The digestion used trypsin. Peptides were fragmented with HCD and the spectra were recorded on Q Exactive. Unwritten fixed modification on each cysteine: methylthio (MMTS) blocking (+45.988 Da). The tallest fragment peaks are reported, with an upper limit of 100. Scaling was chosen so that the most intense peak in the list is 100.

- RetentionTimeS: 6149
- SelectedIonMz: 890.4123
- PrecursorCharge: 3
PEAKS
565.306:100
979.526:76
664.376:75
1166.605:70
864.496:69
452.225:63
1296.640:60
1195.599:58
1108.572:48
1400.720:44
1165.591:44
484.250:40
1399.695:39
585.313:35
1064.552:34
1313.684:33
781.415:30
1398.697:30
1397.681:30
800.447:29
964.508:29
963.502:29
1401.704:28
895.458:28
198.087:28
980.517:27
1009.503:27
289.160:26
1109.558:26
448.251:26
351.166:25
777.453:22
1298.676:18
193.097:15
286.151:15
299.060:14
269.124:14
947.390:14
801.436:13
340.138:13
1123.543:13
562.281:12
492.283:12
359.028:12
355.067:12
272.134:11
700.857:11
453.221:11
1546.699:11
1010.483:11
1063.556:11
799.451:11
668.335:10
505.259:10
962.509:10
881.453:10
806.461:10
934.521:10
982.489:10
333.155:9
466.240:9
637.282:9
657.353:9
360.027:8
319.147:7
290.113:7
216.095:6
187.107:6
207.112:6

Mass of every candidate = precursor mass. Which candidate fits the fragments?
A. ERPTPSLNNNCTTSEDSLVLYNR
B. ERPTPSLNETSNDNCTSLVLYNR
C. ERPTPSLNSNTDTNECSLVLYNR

Candidate A. b and y ions matched in the spectrum: 21 for A, 11 for B and 12 for C.

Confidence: 0.99
Peak labels:
| m/z | ion |
|---|---|
| 565.306 | y4 |
| 979.526 | y8 |
| 664.376 | y5 |
| 864.496 | y7 |
| 452.225 | y3 |
| 1296.640 | y11 |
| 1195.599 | y10 |
| 1108.572 | y9 |
| 484.250 | b4 |
| 781.415 | b7 |
| 1397.681 | y12 |
| 895.458 | b8 |
| 1009.503 | b9 |
| 289.160 | y2 |
| 777.453 | y6 |
| 286.151 | b2 |
| 269.124 | b2-NH3 |
| 1123.543 | b10 |
| 562.281 | b10++ |
| 272.134 | y2-NH3 |
| 1546.699 | y13 |
| 668.335 | b6 |
| 505.259 | b9++ |
| 962.509 | y8-NH3 |
| 466.240 | b4-H2O |